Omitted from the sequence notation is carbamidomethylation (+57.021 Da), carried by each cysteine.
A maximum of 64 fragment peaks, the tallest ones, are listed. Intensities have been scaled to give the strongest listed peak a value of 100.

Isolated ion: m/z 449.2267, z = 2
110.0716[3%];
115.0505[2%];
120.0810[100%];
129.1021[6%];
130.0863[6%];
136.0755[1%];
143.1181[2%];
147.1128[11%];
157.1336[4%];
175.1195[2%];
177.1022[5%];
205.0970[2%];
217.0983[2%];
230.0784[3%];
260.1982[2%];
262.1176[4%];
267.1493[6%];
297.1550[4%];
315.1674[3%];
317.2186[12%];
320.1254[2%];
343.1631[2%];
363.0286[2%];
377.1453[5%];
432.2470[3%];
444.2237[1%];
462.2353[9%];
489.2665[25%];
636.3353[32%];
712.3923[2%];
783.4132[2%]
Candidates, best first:
  GGFFGDGIK: 99%
Modified residues: none
Theoretical neutral mass: 896.4392 Da
Intensity explained: 83%
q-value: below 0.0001
Neutral mass: 896.439 Da
Fragment ions: y1+ +K (147.11) | y2+ +I (260.20) | y3+ +G (317.22) | y4+ +D (432.25) | y5+ +G (489.27) | y6+ +F (636.34) | b2+ +GG (115.05) | b3+ +F (262.12) | y1-H2O+ (129.10) | y1-NH3+ (130.09) | internal GF-CO (177.10) | internal GF (205.10) | internal GDG (230.08) | internal FGD (320.13) | internal GDGI (343.16) | internal FGDG (377.15) | Imm-F (120.08)

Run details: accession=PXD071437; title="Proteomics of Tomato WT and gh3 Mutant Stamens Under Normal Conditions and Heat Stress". The biological source of the sample is Solanum lycopersicum. Sample conditions: strain: Micro-Tom; material: stamens from 10 mm floral buds. Protease: trypsin. Which instrument? Q Exactive.